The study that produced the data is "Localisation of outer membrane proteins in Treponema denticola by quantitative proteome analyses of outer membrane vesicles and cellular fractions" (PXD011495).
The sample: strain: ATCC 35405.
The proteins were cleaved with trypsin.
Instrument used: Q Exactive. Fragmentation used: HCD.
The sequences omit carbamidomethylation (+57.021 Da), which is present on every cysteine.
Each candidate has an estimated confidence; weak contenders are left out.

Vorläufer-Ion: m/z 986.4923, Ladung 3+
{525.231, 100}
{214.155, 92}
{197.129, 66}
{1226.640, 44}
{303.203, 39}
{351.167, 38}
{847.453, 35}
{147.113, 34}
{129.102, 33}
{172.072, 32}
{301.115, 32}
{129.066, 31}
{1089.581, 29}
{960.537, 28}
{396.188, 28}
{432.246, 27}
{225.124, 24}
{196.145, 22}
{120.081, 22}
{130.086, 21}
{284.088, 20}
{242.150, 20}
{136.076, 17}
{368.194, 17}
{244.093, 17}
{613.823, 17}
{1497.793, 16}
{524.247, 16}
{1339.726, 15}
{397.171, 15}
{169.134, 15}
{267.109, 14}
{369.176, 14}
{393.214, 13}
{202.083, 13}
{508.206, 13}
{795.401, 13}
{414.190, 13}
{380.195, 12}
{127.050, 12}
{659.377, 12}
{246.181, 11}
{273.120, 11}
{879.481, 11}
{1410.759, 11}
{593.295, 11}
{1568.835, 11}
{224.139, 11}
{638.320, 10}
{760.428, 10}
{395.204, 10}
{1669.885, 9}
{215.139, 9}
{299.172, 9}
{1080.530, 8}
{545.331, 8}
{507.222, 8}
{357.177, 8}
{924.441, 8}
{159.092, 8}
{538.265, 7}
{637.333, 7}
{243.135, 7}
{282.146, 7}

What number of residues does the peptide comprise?
28 amino acid residues.

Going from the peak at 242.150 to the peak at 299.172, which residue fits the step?
gap=57.022; residue=glycine (G); residue mass=57.021

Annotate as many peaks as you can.
129.102: y1-H2O+, 130.086: y1-NH3+, 147.113: y1+, 172.072: int. GN, 202.083: int. SN, 214.155: a2+, 215.139: int. EL-CO, 224.139: b2-H2O+, 225.124: b2-NH3+, 242.150: b2+, 243.135: int. EL, 244.093: int. NE, 246.181: y2+, 267.109: int. HQ(deam), 273.120: int. ASN, 282.146: b3-NH3+, 299.172: b3+, 301.115: int. GNE, 303.203: y3+, 357.177: int. NEL, 380.195: int. IHQ(deam), 395.204: b4-H2O+, 396.188: b4-NH3+, 432.246: y4+, 524.247: b5-H2O+, 525.231: b5-NH3+, 545.331: y5+, 613.823: y11++, 637.333: b6-H2O+, 638.320: b6-NH3+, 659.377: y6+, 760.428: y7+, 795.401: b8-H2O+, 847.453: y8+, 960.537: y9+, 1089.581: y10+, 1226.640: y11+, 1339.726: y12+, 1410.759: y13+, 1497.793: y14+, 1568.835: y15+, 1669.885: y16+

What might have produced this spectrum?
* QIGNELASNMTETASAIHQ(deam)ISTNIEGVK (confidence 0.99)

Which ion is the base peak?
What appears at m/z 525.231 is b5-NH3+, namely the first 5 residues (QIGNE), charge 1+ after loss of ammonia.

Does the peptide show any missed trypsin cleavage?
None.